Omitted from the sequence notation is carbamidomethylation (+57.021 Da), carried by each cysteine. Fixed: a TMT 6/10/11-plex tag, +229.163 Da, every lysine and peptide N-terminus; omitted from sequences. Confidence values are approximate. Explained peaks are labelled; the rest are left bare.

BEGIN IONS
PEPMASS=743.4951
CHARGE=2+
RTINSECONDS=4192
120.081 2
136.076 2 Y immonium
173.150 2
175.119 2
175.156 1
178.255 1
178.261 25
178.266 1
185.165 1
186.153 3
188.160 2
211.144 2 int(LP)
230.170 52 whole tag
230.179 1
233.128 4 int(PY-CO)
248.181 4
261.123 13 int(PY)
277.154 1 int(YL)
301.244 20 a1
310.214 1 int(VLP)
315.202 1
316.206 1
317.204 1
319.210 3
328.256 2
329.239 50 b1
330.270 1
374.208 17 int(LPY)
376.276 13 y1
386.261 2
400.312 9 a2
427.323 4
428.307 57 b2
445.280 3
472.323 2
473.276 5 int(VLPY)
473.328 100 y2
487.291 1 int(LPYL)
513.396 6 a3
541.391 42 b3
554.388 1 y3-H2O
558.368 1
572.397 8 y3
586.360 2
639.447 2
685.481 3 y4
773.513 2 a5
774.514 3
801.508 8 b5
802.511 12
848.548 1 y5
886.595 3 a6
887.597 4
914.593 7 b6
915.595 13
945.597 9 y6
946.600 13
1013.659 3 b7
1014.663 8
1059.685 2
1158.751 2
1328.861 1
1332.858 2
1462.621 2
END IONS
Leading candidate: VVLPYLVPK
Assignment confidence: 99%
Other possibilities: none in contention
Modifications: only the fixed ones
Theoretical neutral mass: 1484.9736 Da
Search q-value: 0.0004
Order not shown by the fragments: none

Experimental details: Sample origin: Cricetulus griseus. Recorded for this sample: tmt channels: CHO-K1-IgG cells, CHL-YN-IgG cells, lung tissue (triplicates); fraction: 23. Proteolytic enzyme: trypsin. The instrument was Orbitrap Fusion Lumos, and the fragmentation method was HCD.